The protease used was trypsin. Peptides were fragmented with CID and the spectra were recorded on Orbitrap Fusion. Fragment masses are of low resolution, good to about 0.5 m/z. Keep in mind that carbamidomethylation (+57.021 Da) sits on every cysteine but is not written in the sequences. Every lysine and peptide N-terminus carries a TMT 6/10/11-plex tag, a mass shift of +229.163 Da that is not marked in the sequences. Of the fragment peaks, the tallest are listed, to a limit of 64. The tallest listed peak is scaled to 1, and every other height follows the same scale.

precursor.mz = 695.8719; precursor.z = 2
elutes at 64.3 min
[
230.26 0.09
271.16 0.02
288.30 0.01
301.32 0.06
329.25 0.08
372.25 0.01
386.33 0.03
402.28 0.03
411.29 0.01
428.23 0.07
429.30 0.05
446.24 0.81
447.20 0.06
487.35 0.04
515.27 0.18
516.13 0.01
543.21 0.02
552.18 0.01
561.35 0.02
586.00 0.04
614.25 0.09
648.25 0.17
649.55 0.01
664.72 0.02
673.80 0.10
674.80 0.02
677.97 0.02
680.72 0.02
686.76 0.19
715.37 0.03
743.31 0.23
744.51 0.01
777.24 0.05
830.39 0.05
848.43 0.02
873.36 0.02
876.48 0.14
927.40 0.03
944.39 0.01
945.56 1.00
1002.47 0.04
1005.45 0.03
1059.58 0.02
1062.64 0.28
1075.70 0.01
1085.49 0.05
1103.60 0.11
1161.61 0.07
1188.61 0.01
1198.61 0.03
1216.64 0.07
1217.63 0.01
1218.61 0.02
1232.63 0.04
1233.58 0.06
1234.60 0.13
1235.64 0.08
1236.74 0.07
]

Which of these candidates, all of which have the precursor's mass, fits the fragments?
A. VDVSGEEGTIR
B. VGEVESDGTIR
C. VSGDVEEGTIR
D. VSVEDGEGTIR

Answer: B

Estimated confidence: 99%
Peak identities: 301.32 a1, 329.25 b1, 386.33 b2, 428.23 y4-H2O, 446.24 y4, 447.20 y4 isotope, 487.35 a3, 515.27 b3, 516.13 b3 isotope, 543.21 y5-H2O, 561.35 y5, 614.25 b4, 648.25 y6, 686.76 precursor-H2O 2+, 715.37 a5, 743.31 b5, 744.51 b5 isotope, 777.24 y7, 830.39 b6, 876.48 y8, 927.40 b7-H2O, 945.56 b7, 1002.47 b8, 1005.45 y9, 1062.64 y10, 1085.49 b9-H2O, 1103.60 b9, 1198.61 b10-H2O, 1216.64 b10, 1217.63 b10 isotope